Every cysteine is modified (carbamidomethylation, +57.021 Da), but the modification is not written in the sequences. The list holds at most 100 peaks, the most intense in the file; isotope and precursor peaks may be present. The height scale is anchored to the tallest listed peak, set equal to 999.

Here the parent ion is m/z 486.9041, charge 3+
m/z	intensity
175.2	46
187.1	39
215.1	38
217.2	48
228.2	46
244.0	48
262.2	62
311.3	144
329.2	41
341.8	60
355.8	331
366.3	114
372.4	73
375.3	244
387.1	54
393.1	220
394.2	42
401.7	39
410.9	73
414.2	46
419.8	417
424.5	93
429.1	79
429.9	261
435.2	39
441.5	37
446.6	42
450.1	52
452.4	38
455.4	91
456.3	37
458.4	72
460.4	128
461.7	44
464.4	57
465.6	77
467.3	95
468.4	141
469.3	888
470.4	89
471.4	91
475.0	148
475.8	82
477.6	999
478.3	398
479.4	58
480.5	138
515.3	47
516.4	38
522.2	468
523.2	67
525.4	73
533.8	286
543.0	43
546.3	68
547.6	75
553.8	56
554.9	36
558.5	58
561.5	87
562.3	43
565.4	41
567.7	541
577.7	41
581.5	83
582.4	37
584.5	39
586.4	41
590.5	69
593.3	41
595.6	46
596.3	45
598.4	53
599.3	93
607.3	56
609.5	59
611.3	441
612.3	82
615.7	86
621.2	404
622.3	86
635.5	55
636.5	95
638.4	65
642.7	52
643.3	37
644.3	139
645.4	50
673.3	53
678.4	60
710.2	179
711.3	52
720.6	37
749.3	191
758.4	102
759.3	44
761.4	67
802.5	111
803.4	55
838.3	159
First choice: DHTGSIVQVEMSR (0.99)
PTMs: none
Molecular formula: C59H99N19O22S
Calculated mass: 1457.6933 Da
Mass error: -1.9 ppm
Backbone bonds with an ion: 6 of 12
Measured neutral mass: 1457.690 Da
Residues the ladder does not order: D1-I6, S12-R13
What each peak is:
| m/z | ion |
|---|---|
| 262.2 | y2 |
| 393.1 | y3 |
| 522.2 | y4 |
| 621.2 | y5 |
| 311.3 | y5^2 |
| 749.3 | y6 |
| 375.3 | y6^2 |
| 424.5 | y7^2 |
| 611.3 | b6 |
| 710.2 | b7 |
| 355.8 | b7^2 |
| 838.3 | b8 |
| 419.8 | b8^2 |
| 469.3 | b9^2 |
| 533.8 | b10^2 |
| 599.3 | b11^2 |
| 460.4 | b9-18^2 |
| 394.2 | y3 M+1 |
| 523.2 | y4 M+1 |
| 612.3 | b6 M+1 |
| 622.3 | y5 M+1 |
| 711.3 | b7 M+1 |

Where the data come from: Sample organism: Magallana gigas. Sample details: material: gill mitochondria; extract: phosphoprotein-enriched mitochondrial proteins. Digestion was done with trypsin. MS/MS fragmentation: CID. Fragment masses are of low resolution, good to about 0.5 m/z.